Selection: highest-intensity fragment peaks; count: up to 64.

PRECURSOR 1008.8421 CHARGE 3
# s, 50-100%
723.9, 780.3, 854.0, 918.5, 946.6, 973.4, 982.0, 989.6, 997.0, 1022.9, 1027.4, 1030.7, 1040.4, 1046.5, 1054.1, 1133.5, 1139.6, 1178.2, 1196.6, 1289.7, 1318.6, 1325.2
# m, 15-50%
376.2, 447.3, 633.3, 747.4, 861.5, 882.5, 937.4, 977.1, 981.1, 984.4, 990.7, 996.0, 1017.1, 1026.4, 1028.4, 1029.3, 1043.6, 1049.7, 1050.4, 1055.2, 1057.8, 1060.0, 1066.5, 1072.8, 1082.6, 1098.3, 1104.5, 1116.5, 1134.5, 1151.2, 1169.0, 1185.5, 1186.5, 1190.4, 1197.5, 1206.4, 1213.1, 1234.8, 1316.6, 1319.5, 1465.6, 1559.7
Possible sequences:
#1 SGAFGHLFRPDNFIFGQSGAGNNWAK[TMT6plex]	firm, 99%
Matched intensity: 60%
Protein match: Tubulin beta-3 chain (TUBB3, Q13509)
Location: 78-103
Protein's organism: Homo sapiens
Neutral mass: 3023.504 Da
Ions assigned:
y1	376.2
y2	447.3
y3	633.3
y4	747.4
y5	861.5
y6	918.5
y7	989.6
y8	1046.5
y9	1133.5
y11	1318.6
y12	1465.6
y17^2	1026.4
y18^2	1104.5
y19^2	1178.2
y20^2	1234.8
b9	973.4
b11	1185.5
b13^2	723.9
b14	1559.7
b14^2	780.3
b15^2	854.0
b16^2	882.5
b17^2	946.6
b20^2	1054.1
b21^2	1082.6
b22^2	1139.6
b23^2	1196.6
b24^2	1289.7
b25^2	1325.2
y23^3 or b17-18^2	937.4
y7 isotope	990.7
y9 isotope	1134.5
b11 isotope	1186.5
y11 isotope	1319.5

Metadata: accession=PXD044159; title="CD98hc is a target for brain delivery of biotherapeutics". This one is from Homo sapiens. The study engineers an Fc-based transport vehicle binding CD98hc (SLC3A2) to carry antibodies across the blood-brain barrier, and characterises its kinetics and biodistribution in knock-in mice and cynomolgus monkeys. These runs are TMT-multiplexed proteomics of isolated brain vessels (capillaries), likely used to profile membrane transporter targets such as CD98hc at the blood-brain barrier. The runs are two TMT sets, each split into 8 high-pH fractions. Protein digestion was performed with trypsin. For these measurements the instrument was Orbitrap Fusion and fragmentation was done by CID. Fragment tolerance: 0.5 m/z.